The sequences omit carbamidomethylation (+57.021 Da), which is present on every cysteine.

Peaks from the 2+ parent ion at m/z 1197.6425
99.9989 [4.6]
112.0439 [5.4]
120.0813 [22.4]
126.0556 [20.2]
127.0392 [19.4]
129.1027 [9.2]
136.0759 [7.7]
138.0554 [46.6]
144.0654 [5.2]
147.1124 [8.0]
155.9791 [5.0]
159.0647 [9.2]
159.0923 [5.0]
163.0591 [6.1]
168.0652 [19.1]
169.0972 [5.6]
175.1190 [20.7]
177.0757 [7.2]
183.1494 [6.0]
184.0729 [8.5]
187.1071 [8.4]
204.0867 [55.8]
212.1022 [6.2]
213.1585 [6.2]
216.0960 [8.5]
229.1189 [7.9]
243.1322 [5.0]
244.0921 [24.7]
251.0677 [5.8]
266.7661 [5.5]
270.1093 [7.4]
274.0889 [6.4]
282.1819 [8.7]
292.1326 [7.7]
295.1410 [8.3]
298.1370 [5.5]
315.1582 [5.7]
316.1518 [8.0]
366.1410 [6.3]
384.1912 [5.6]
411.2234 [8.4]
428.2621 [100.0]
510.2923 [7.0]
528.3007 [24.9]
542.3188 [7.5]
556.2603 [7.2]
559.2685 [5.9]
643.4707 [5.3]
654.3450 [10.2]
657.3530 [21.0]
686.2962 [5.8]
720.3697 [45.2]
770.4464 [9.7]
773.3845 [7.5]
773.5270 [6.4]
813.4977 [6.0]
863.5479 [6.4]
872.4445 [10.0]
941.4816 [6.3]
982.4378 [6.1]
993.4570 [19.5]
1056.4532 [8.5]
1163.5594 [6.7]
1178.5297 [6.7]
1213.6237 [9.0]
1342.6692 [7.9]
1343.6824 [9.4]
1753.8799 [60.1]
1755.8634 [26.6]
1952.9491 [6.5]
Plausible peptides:
1) VISVELPNTVELEVVETDPGVR, strong, 90%
Formula: C105H176N26O37; Calculated mass: 2393.2690 Da; Mass error: +0.6 ppm; Share of listed intensity explained: 33%; Bonds covered: 9 of 21; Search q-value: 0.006; Protein: Elongation factor P (D9Q98_003774, A0A9D4TRX2); Protein positions: 153-174; Observed mass: 2393.270 Da; Residues the ladder does not order: V1-I2, S3-E5, P7-V10, L12-V14, E16-D18, P19-V21
What each peak is: 175.1190 is y1 | 213.1585 is b2 | 270.1093 is internal DPG | 282.1819 is b3-H2O | 298.1370 is internal SVE-H2O | 316.1518 is internal SVE | 428.2621 is y4 | 510.2923 is b5-H2O | 528.3007 is b5 | 654.3450 is internal PNTVEL | 773.3845 is y7 | 872.4445 is y8 | 1213.6237 is y11 | 1342.6692 is y12 | 1343.6824 is y12 13C | 1753.8799 is y16

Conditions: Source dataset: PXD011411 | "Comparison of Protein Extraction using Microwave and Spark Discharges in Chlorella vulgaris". Organism of origin: Chlorella vulgaris. Sample details: material: whole cells; treatment: spark discharge; extract: pellet; time: directly processed. Proteins were cut into peptides with trypsin. The fragmentation method was HCD, and the measurements were made on Q Exactive.